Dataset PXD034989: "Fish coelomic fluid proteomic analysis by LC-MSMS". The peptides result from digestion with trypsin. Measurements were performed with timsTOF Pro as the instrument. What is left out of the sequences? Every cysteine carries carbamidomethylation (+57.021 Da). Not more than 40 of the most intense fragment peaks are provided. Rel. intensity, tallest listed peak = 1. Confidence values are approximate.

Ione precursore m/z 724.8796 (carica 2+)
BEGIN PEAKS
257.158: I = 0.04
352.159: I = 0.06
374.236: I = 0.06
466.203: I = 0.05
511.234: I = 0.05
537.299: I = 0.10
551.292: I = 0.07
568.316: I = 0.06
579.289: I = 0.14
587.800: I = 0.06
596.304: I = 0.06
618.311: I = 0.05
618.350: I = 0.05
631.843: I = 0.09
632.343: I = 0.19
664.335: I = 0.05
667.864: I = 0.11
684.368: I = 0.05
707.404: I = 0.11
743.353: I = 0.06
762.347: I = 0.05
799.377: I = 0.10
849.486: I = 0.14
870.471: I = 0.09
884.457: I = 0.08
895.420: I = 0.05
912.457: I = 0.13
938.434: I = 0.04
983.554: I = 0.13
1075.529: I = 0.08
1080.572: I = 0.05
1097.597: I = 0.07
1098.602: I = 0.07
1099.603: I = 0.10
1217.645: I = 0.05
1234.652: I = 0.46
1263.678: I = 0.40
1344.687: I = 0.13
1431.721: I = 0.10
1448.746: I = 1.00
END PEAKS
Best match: DVHNLYGLYVQK
Match confidence: very strong
Close rivals: -
Calculated mass: 1447.7460 Da
Precursor mass error: -0.9 ppm
Intensity explained: 63%
Backbone bonds with an ion: 9 of 11
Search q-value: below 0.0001
Annotation:
BEGIN PEAKS
257.158: I = 0.04 <y2-H2O>
352.159: I = 0.06 <b3>
374.236: I = 0.06 <y3>
466.203: I = 0.05 <b4>
511.234: I = 0.05 <?>
537.299: I = 0.10 <y4>
551.292: I = 0.07 <a5>
568.316: I = 0.06 <?>
579.289: I = 0.14 <b5>
587.800: I = 0.06 <b10^2>
596.304: I = 0.06 <?>
618.311: I = 0.05 <?>
618.350: I = 0.05 <?>
631.843: I = 0.09 <?>
632.343: I = 0.19 <?>
664.335: I = 0.05 <?>
667.864: I = 0.11 <?>
684.368: I = 0.05 <?>
707.404: I = 0.11 <y6>
743.353: I = 0.06 <?>
762.347: I = 0.05 <?>
799.377: I = 0.10 <b7>
849.486: I = 0.14 <?>
870.471: I = 0.09 <y7>
884.457: I = 0.08 <a8>
895.420: I = 0.05 <b8-NH3>
912.457: I = 0.13 <b8>
938.434: I = 0.04 <?>
983.554: I = 0.13 <y8>
1075.529: I = 0.08 <b9>
1080.572: I = 0.05 <y9-NH3>
1097.597: I = 0.07 <y9>
1098.602: I = 0.07 <y9+i>
1099.603: I = 0.10 <?>
1217.645: I = 0.05 <y10-NH3>
1234.652: I = 0.46 <y10>
1263.678: I = 0.40 <?>
1344.687: I = 0.13 <?>
1431.721: I = 0.10 <?>
1448.746: I = 1.00 <parent>
END PEAKS